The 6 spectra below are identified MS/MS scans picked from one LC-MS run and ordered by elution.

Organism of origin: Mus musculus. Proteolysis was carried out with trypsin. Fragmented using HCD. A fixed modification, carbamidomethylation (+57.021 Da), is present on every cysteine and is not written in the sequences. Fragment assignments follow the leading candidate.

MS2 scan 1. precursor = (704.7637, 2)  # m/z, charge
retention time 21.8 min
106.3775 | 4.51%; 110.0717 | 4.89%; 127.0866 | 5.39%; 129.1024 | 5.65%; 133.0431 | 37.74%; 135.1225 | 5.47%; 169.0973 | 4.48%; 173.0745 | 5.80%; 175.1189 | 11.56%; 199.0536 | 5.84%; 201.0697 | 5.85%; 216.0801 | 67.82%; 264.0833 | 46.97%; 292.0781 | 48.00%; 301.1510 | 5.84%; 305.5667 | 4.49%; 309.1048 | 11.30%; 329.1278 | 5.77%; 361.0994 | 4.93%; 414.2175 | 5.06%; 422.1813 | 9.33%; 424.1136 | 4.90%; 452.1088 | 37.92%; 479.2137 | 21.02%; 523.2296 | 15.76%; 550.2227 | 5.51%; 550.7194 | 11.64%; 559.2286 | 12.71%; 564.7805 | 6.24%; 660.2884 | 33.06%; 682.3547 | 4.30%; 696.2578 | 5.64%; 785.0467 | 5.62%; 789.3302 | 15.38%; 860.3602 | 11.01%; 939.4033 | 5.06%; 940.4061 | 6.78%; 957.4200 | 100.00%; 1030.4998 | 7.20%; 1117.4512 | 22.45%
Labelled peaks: 175.12 -> y1 +R; 422.18 -> y3 +SC; 523.23 -> y4 +T; 660.29 -> y5 +H; 789.33 -> y6 +E; 860.36 -> y7 +A; 957.42 -> y8 +P; 479.21 -> y8++; 1117.45 -> y9 +C; 559.23 -> y9++; 292.08 -> b2 +CM; 452.11 -> b3 +C; 939.40 -> y8-H2O; 550.22 -> y9-H2O++; 550.72 -> y9-NH3++; 133.04 -> a1; 264.08 -> a2; 424.11 -> a3; 696.26 -> precursor-NH3++; 169.10 -> int(PA); 329.13 -> int(CPA); 110.07 -> imm. H
Putative IDs:
* CMCPAEHTSCR - very high
Matched intensity: 74%; Precursor neutral mass: 1407.513 Da; Order not shown by the fragments: C1-M2, S9-C10

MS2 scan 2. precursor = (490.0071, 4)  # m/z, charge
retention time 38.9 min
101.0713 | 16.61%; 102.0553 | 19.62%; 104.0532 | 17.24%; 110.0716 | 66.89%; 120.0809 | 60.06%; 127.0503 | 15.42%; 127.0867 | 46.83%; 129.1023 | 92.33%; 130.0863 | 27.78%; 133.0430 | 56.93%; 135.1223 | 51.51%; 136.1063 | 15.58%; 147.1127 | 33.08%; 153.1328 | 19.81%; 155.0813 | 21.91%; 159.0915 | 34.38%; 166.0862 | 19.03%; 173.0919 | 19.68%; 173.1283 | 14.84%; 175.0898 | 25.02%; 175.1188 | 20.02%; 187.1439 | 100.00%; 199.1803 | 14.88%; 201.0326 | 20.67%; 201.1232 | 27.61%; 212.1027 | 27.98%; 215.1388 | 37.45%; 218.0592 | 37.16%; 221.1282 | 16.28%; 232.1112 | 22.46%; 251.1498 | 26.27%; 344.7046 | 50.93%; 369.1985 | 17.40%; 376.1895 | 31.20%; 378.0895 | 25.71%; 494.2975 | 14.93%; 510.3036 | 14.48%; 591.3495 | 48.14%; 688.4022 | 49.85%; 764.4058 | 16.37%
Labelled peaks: 147.11 -> y1 +K; 494.30 -> y4 +TFV; 591.35 -> y5 +P; 688.40 -> y6 +P; 344.70 -> y6++; 218.06 -> b2 +CG; 378.09 -> b3 +C; 129.10 -> y1-H2O; 130.09 -> y1-NH3; 133.04 -> a1; 102.06 -> imm. E; 110.07 -> imm. H; 120.08 -> imm. F
Putative IDs:
* CGCVATHLLKEPPTFVK - high
Matched intensity: 45%; Precursor neutral mass: 1955.999 Da; Order not shown by the fragments: C1-G2, V4-E11, T14-V16

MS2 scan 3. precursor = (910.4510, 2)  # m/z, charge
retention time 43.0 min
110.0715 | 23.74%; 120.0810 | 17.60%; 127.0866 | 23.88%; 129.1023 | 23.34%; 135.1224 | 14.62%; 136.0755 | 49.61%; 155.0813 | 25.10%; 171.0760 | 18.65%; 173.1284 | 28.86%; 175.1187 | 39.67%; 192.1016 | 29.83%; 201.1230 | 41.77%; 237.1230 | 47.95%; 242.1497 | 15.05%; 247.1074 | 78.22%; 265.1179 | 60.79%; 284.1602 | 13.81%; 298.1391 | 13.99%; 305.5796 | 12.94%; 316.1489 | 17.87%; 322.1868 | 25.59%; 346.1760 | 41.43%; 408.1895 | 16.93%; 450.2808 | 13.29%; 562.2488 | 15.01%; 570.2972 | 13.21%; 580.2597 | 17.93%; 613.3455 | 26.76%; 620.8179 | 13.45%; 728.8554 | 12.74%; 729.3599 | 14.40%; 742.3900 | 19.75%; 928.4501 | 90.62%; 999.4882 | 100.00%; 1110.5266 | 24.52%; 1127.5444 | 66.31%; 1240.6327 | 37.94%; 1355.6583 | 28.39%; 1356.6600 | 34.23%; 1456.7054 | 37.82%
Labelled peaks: 175.12 -> y1 +R; 322.19 -> y2 +F; 450.28 -> y3 +K; 613.35 -> y4 +Y; 742.39 -> y5 +E; 928.45 -> y7 +GE; 999.49 -> y8 +A; 1127.54 -> y9 +Q; 1240.63 -> y10 +L; 620.82 -> y10++; 1355.66 -> y11 +D; 1456.71 -> y12 +T; 728.86 -> y12++; 265.12 -> b2 +YT; 580.26 -> b5 +VTD; 1110.53 -> y9-NH3; 247.11 -> b2-H2O; 346.18 -> b3-H2O; 562.25 -> b5-H2O; 237.12 -> a2; 173.13 -> int(TV-CO); 201.12 -> int(TV); 242.15 -> int(LQ); 298.14 -> int(VTD-H2O); 316.15 -> int(VTD); 120.08 -> imm. F; 136.08 -> imm. Y; 729.36 -> y12++ M+1; 1356.66 -> y11 M+1
Putative IDs:
* YTVTDLQAGEEYKFR - very high
Matched intensity: 83%; Precursor neutral mass: 1818.887 Da; Order not shown by the fragments: Y1-T2, G9-E10

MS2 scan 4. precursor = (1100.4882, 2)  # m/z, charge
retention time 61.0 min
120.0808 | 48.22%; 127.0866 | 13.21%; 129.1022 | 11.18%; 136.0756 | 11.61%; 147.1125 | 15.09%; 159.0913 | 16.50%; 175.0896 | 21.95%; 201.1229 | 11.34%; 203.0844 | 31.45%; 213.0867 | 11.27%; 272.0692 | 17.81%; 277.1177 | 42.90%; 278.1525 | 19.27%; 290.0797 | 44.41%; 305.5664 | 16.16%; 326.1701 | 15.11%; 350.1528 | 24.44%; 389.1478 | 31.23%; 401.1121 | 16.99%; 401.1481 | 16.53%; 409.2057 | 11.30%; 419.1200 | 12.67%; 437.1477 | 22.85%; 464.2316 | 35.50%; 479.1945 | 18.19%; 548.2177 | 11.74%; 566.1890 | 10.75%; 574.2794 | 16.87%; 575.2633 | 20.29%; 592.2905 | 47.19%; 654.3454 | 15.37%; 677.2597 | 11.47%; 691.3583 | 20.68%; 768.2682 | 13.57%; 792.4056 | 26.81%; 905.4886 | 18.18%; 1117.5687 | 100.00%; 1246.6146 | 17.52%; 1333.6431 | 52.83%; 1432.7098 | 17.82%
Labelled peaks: 147.11 -> y1 +K; 278.15 -> y2 +M; 464.23 -> y3 +W; 592.29 -> y4 +Q; 691.36 -> y5 +V; 792.41 -> y6 +T; 905.49 -> y7 +I; 1117.57 -> y9 +PD; 1246.61 -> y10 +E; 1333.64 -> y11 +S; 1432.71 -> y12 +V; 203.08 -> b2 +AM; 350.15 -> b3 +F; 479.19 -> b4 +E; 768.27 -> b6 +CE; 129.10 -> y1-H2O; 574.28 -> y4-H2O; 575.26 -> y4-NH3; 175.09 -> a2; 201.12 -> int(TV); 213.09 -> int(PD); 272.07 -> int(EC-H2O); 277.12 -> int(FE); 290.08 -> int(EC); 326.17 -> int(PDI); 389.15 -> int(CEV); 401.11 -> int(ECE-H2O); 419.12 -> int(ECE); 437.15 -> int(FEC); 566.19 -> int(FECE); 654.35 -> int(PDITVQ); 120.08 -> imm. F; 159.09 -> imm. W
Putative IDs:
* AMFECEVSEPDITVQWMK - very high
Matched intensity: 90%; Precursor neutral mass: 2198.962 Da; Order not shown by the fragments: A1-M2, C5-E6, P10-D11

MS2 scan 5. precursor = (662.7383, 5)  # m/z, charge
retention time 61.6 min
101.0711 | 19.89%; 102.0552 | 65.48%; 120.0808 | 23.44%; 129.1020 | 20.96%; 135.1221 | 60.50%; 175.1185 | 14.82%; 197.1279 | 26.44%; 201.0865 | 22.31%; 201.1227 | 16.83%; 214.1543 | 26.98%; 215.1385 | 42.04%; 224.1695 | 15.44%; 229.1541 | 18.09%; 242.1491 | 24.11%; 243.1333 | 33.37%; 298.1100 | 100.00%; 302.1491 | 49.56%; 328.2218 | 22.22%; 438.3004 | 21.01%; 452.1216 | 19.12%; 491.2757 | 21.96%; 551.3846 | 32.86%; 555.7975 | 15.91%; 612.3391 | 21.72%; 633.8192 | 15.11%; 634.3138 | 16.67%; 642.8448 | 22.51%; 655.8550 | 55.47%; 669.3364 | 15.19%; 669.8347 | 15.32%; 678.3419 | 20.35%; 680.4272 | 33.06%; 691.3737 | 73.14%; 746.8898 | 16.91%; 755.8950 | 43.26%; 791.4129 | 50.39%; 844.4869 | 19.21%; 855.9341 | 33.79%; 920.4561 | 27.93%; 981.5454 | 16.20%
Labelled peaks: 175.12 -> y1 +R; 844.49 -> y7; 981.55 -> y8 +H; 491.28 -> y8++; 555.80 -> y9++ +E; 612.34 -> y10++ +L; 655.86 -> y11++ +S; 691.37 -> y12++ +A; 755.90 -> y13++ +E; 791.41 -> y14++ +A; 855.93 -> y15++ +E; 920.46 -> y16++ +E; 242.15 -> b2 +QI; 746.89 -> y13-H2O++; 101.07 -> a1; 214.15 -> a2; 102.06 -> imm. E
Putative IDs:
* QIDQEKSELQASLEEAEASLEHEEGKILR - high
Matched intensity: 45%; Precursor neutral mass: 3308.655 Da; Order not shown by the fragments: Q1-I2, D3-L13, E23-L28

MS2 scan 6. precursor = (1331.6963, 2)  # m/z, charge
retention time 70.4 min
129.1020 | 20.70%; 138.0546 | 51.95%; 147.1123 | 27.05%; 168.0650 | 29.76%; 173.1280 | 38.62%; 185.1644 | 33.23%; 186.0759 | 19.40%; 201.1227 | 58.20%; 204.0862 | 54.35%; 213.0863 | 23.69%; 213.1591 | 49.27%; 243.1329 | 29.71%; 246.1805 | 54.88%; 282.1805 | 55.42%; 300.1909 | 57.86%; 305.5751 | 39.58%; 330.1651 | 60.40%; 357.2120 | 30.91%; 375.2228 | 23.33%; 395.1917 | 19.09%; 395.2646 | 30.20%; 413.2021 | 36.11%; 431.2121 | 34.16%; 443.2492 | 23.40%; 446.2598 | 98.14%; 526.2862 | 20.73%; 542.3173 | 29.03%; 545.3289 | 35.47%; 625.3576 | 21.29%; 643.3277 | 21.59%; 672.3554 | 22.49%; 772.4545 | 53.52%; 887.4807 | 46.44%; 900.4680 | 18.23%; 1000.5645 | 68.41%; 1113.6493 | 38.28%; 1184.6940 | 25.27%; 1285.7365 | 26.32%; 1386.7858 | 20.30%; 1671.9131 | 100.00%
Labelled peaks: 147.11 -> y1 +K; 246.18 -> y2 +V; 375.22 -> y3 +E; 446.26 -> y4 +A; 545.33 -> y5 +V; 772.45 -> y7 +NL; 887.48 -> y8 +D; 1000.56 -> y9 +L; 1113.65 -> y10 +I; 1184.69 -> y11 +A; 1285.74 -> y12 +T; 1386.79 -> y13 +T; 1671.91 -> y16 +PST; 213.16 -> b2 +LV; 300.19 -> b3 +S; 542.32 -> b5 +LE; 129.10 -> y1-H2O; 357.21 -> y3-H2O; 282.18 -> b3-H2O; 395.26 -> b4-H2O; 625.36 -> b6-H2O; 185.16 -> a2; 173.13 -> int(SL-CO); 201.12 -> int(SL); 243.13 -> int(LE); 330.17 -> int(SLE); 431.21 -> int(SLET)
Putative IDs:
* LVSLETSCTPSTTTAILDNLVAEVK - very high
Matched intensity: 75%; Precursor neutral mass: 2661.378 Da; Order not shown by the fragments: L1-V2, L4-E5, T6-T9, P10-T12, N19-L20